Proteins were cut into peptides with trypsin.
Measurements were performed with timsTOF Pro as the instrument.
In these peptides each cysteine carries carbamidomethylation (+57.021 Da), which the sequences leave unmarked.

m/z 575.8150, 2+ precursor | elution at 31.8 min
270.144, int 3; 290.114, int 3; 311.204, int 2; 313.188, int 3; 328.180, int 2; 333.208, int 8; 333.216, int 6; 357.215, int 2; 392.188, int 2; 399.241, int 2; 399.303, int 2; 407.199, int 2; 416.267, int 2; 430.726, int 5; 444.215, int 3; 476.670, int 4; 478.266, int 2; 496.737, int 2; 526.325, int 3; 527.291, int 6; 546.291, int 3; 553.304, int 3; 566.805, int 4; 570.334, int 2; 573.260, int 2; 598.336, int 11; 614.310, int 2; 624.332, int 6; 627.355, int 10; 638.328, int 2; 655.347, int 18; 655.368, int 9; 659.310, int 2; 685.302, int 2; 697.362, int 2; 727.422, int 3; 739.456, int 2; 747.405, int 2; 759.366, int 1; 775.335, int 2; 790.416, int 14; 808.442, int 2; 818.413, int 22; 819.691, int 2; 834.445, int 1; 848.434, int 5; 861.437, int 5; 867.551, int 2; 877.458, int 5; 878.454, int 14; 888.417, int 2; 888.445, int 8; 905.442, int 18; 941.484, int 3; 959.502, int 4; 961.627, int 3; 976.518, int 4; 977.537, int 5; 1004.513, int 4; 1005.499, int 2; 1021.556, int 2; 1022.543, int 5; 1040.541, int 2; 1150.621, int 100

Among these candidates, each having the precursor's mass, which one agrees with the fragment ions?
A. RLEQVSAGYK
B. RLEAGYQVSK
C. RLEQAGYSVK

RLEQAGYSVK, option C. b and y ions matched to peaks: 4 for A, 6 for B and 11 for C.

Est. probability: 99%
Fragment annotation:
333.216 y3
553.304 y5
624.332 y6
399.241 b3
527.291 b4
598.336 b5
655.347 b6
328.180 b6^2
818.413 b7
905.442 b8
1004.513 b9
478.266 y4-18
976.518 y9-18
638.328 b6-17
888.417 b8-17
444.215 b8-18^2
570.334 a5
627.355 a6
790.416 a7
566.805 prec-18^2
1150.621 prec